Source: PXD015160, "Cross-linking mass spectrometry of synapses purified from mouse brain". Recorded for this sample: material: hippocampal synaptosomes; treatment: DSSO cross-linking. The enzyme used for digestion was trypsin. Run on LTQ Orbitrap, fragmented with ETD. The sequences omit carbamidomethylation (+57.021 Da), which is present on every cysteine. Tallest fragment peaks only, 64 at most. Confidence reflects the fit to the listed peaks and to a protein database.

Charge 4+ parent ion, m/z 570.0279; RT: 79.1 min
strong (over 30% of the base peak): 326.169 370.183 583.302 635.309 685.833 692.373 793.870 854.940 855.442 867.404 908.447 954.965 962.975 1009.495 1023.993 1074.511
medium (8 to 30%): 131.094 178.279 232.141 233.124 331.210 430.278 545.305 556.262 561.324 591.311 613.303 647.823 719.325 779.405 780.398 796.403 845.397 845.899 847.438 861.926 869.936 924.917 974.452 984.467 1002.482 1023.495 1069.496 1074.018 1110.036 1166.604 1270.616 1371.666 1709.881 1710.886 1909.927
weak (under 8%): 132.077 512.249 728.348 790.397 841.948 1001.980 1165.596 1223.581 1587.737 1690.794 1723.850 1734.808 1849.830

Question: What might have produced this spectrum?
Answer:
#1 NTHWYAPPERTESFDVVTK (confidence 0.99)

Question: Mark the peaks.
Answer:
131.09  z(1)
132.08  c(1)
232.14  z(2)
233.12  c(2)
331.21  z(3)
370.18  c(3)
430.28  z(4)
545.31  z(5)
556.26  c(4)
561.32  y(5)
583.30  z(10)++
635.31  c(10)++
647.82  z(11)++
685.83  c(11)++
692.37  z(6)
719.33  c(5)
779.41  z(7)
780.40  z(14)++
793.87  c(13)++
861.93  z(15)++
867.40  c(14)++
908.45  z(8)
924.92  c(15)++
954.97  z(16)++
974.45  c(16)++
984.47  c(8)
1009.50  z(9)
1023.50  z(17)++
1023.99  c(17)++
1074.02  z(18)++
1074.51  c(18)++
1165.60  z(10)
1166.60  z(10)+H
1723.85  z(15)+H
1909.93  z(16)+H

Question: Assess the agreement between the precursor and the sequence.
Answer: The calculated m/z equals 570.0288; accordingly, the error equals -1.6 ppm.

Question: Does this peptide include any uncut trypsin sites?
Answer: 1 in total, after R10.